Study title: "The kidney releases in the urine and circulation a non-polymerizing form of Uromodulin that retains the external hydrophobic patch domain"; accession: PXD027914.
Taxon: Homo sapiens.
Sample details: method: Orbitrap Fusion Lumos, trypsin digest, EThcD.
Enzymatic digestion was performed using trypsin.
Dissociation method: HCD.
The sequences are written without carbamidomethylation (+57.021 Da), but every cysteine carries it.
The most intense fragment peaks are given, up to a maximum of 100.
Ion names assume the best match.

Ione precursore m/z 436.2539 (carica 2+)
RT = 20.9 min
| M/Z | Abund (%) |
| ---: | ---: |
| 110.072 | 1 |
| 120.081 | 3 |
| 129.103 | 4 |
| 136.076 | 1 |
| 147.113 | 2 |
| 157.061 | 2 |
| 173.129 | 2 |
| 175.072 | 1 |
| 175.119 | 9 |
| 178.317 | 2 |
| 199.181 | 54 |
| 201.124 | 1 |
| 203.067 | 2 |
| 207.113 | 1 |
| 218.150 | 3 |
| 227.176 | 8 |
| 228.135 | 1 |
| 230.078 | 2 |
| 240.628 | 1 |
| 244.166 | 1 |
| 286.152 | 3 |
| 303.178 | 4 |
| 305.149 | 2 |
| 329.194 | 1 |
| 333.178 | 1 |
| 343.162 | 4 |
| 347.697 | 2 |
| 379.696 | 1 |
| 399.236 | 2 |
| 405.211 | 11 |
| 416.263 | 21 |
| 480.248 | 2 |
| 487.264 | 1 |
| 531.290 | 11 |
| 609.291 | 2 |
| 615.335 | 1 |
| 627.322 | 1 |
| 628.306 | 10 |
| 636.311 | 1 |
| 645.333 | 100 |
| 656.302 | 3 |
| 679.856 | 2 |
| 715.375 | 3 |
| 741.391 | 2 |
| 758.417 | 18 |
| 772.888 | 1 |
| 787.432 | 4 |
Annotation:
175.119 → y1
303.178 → y2
416.263 → y3
531.290 → y4
645.333 → y5
758.417 → y6
227.176 → b2
286.152 → y2-NH3
399.236 → y3-NH3
627.322 → y5-H2O
628.306 → y5-NH3
741.391 → y6-NH3
199.181 → a2
228.135 → int IN
230.078 → int ND
343.162 → int IND
Peptide candidates:
- LINDLQR, probability 99%
Modified residues: none | Molecular formula: C37H66N12O12 | Mass error: +1.1 ppm | Matched intensity: 79% | Bonds covered: 6 of 6 | From protein: Desmoplakin (DSP, P15924) | Position in protein: 1769-1775 | Specificity: one end was not made by the enzyme | Stretches of unproven order: none